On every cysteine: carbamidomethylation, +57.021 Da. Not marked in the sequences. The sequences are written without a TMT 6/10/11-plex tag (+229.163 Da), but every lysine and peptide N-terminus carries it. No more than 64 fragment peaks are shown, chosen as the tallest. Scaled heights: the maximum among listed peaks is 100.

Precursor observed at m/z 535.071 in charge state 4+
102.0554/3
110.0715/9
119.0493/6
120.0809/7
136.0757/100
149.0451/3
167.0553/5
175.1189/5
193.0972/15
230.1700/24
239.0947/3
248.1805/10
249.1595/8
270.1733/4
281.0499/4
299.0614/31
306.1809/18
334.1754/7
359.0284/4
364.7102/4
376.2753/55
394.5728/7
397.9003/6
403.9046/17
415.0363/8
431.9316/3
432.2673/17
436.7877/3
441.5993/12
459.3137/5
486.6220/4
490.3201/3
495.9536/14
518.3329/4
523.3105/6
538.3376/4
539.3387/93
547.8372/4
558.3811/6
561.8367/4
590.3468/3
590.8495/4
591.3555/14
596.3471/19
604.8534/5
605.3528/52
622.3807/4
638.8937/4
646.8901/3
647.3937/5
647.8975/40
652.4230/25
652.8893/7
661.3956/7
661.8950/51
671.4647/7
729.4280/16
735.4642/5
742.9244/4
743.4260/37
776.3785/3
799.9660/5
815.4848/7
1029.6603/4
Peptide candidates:
* RKESYSIYIYK - 99%
Formula: C92[13C]12H164N19[15N]3O25; Calculated monoisotopic mass: 2136.2552 Da; Cleavages seen: 7 of 10; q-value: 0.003; Neutral mass: 2136.255 Da; Stretches of unproven order: R1-E3, S4-Y5
Annotation: 102.06 = E immonium | 136.08 = Y immonium | 230.17 = tag ion | 270.17 = y2++ | 376.28 = y1 | 403.90 = b6+++ | 436.79 = b3++ | 441.60 = b7+++ | 495.95 = b8+++ | 539.34 = y2 | 561.84 = b5++ | 596.35 = b6-H2O++ | 605.35 = b6++ | 652.42 = y3 | 652.89 = b7-H2O++ | 661.90 = b7++ | 743.43 = b8++ | 799.97 = b9++ | 815.48 = y4

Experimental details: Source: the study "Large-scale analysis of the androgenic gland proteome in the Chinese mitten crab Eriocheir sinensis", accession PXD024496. Sample source (organism): Eriocheir sinensis. Sample conditions: material: androgenic gland. Protein cleavage by trypsin. The instrument in this experiment was Q Exactive HF; ions were fragmented by HCD.